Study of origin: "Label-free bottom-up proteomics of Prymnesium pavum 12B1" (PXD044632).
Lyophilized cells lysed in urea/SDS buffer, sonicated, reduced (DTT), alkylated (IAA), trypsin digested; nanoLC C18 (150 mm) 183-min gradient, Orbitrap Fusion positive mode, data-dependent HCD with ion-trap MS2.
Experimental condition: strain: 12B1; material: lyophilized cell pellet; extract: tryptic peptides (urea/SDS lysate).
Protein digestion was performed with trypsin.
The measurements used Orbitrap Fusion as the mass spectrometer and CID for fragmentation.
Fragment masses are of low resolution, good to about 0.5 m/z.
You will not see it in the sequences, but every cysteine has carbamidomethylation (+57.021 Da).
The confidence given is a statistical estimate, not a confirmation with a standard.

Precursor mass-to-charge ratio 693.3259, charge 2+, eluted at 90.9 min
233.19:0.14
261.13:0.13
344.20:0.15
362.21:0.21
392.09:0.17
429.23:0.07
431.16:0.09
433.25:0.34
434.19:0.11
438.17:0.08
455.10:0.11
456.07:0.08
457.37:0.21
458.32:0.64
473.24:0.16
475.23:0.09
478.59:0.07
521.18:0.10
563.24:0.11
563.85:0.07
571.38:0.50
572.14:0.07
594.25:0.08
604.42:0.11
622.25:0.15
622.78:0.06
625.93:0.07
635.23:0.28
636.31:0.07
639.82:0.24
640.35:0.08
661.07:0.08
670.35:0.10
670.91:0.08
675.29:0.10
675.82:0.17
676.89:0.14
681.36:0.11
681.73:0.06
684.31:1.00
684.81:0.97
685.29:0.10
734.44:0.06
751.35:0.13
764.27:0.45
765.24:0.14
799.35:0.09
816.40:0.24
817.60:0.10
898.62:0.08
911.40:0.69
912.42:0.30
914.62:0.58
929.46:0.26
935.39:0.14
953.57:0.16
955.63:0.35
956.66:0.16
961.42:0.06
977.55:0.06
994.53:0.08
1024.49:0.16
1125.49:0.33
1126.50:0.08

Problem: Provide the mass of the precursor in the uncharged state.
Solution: 1384.637 Da, calculated as (m/z − 1.00728) × 2.

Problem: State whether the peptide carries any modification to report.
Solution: Negative.

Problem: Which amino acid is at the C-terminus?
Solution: R = arginine.

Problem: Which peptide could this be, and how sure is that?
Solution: FLTLFENEGCR
Estimated confidence: 99%

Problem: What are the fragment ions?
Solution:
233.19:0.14 a2
261.13:0.13 b2
344.20:0.15 b3-H2O
362.21:0.21 b3
392.09:0.17 y3
429.23:0.07 n/a
431.16:0.09 n/a
433.25:0.34 n/a
434.19:0.11 n/a
438.17:0.08 n/a
455.10:0.11 n/a
456.07:0.08 n/a
457.37:0.21 n/a
458.32:0.64 n/a
473.24:0.16 n/a
475.23:0.09 b4
478.59:0.07 n/a
521.18:0.10 y4
563.24:0.11 y9++
563.85:0.07 n/a
571.38:0.50 n/a
572.14:0.07 n/a
594.25:0.08 n/a
604.42:0.11 b5-H2O
622.25:0.15 b5
622.78:0.06 n/a
625.93:0.07 n/a
635.23:0.28 y5
636.31:0.07 y5 13C
639.82:0.24 n/a
640.35:0.08 n/a
661.07:0.08 n/a
670.35:0.10 n/a
670.91:0.08 n/a
675.29:0.10 n/a
675.82:0.17 n/a
676.89:0.14 n/a
681.36:0.11 n/a
681.73:0.06 n/a
684.31:1.00 prec-H2O++
684.81:0.97 n/a
685.29:0.10 n/a
734.44:0.06 b6-NH3
751.35:0.13 b6
764.27:0.45 y6
765.24:0.14 y6 13C
799.35:0.09 n/a
816.40:0.24 n/a
817.60:0.10 n/a
898.62:0.08 n/a
911.40:0.69 y7
912.42:0.30 y7 13C
914.62:0.58 n/a
929.46:0.26 n/a
935.39:0.14 n/a
953.57:0.16 n/a
955.63:0.35 n/a
956.66:0.16 n/a
961.42:0.06 n/a
977.55:0.06 b8-NH3
994.53:0.08 b8
1024.49:0.16 y8
1125.49:0.33 y9
1126.50:0.08 y9 13C

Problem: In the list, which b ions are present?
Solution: b2, b3, b4, b5, b6 and b8.

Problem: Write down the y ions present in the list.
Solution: y3, y4, y5, y6, y7, y8 and y9.

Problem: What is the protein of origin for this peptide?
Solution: Prephenate dehydratase (AB1Y20_011831, A0AB34IK56), residues 489 to 499.

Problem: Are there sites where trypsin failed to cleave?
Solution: No missed cleavages.